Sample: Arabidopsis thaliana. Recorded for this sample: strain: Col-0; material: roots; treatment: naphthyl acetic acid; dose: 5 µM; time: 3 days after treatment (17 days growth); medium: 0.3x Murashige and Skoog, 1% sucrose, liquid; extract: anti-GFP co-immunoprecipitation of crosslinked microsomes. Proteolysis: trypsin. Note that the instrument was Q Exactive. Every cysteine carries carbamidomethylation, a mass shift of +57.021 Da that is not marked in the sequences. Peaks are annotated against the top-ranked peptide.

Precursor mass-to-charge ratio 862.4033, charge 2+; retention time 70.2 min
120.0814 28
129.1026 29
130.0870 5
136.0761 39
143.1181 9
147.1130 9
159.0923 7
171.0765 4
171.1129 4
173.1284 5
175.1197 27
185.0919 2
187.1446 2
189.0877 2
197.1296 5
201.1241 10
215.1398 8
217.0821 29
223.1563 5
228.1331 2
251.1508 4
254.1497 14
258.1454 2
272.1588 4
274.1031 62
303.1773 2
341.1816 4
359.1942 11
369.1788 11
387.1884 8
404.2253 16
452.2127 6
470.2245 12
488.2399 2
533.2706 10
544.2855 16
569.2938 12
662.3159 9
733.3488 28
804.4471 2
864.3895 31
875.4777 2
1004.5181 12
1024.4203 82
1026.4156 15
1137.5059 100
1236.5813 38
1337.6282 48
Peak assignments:
m/z 175.12: y1
m/z 303.18: y3
m/z 404.23: y4
m/z 533.27: y5
m/z 662.32: y6
m/z 733.35: y7
m/z 864.39: y8
m/z 1024.42: y9
m/z 1137.51: y10
m/z 1236.58: y11
m/z 1337.63: y12
m/z 217.08: b2
m/z 274.10: b3
m/z 387.19: b4
m/z 488.24: b5
m/z 369.18: b4-H2O
m/z 470.22: b5-H2O
m/z 569.29: b6-H2O
m/z 189.09: a2
m/z 359.19: a4
m/z 143.12: GL-CO internal
m/z 171.11: GL internal
m/z 173.13: TV-CO internal
m/z 187.14: LT-CO internal
m/z 197.13: LT-H2O internal
m/z 201.12: TV internal
m/z 215.14: LT internal
m/z 254.15: GLT-H2O internal
m/z 272.16: GLT internal
Proposed sequence: TDGLTVLCMAEETAGR
Est. probability: 99%
Close rivals: none close
PTMs: only the fixed ones | Formula: C69H118N20O27S2 | Calculated mass: 1722.7917 Da | Explained intensity: 76% | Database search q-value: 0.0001 | Source protein: Vesicle-associated membrane protein 711 (VAMP711, O49377) | Location: 58-73 | Species: Arabidopsis thaliana | Residues the ladder does not order: T1-D2, A14-G15